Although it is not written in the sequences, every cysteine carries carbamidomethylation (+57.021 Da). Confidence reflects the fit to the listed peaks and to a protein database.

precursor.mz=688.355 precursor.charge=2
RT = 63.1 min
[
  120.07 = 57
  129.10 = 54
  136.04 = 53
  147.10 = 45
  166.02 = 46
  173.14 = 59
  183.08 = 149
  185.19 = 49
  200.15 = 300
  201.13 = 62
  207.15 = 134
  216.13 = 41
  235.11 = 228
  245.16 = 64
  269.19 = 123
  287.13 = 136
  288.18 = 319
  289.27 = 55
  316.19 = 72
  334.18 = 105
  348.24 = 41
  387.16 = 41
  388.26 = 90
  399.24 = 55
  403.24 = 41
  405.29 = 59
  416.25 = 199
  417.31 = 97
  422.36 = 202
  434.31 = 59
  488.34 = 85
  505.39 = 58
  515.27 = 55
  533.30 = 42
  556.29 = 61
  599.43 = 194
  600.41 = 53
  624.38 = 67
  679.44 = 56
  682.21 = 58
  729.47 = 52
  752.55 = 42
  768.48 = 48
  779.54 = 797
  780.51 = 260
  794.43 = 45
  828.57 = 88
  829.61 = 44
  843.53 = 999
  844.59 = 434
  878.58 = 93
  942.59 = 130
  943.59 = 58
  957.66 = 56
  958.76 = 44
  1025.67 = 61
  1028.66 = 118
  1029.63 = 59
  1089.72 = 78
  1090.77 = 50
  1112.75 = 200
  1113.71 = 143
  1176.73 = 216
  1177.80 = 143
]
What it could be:
1) AQSFVPM[Oxidation]PVDLR (confident)
Mods: oxidation on M7; Chemical formula: C61H98N16O18S; Explained intensity: 52%; Bond coverage: 7 of 11; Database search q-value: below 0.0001; Species: Toxoplasma gondii; Neutral mass: 1374.695 Da; Order not fixed by the main ion series: A1-Q2, P6-M7, P8-V9, L11-R12
Labelled peaks: immonium F = 120.07 | b2-NH3 = 183.08 | b2 = 200.15 | b3-H2O = 269.19 | b3 = 287.13 | y2 = 288.18 | y3 = 403.24 | b4-H2O = 416.25 | y7++ = 422.36 | b4 = 434.31 | a5 = 505.39 | b5-H2O = 515.27 | b5 = 533.30 | y5 = 599.43 | y5 isotope = 600.41 | parent-H2O++ = 679.44 | y6-NH3 = 729.47 | y7 = 843.53 | y7 isotope = 844.59 | y8 = 942.59 | y8 isotope = 943.59 | y9 = 1089.72 | y9 isotope = 1090.77 | y10 = 1176.73 | y10 isotope = 1177.80

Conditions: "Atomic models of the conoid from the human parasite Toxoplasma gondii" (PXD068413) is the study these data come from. The sample originates from Toxoplasma gondii. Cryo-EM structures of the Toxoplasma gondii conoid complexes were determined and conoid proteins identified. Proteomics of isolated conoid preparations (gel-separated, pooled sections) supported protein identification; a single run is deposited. Proteins were cut into peptides with trypsin. The instrument in this experiment was Orbitrap Eclipse. Fragments were measured at unit resolution, so match them within 0.5 m/z.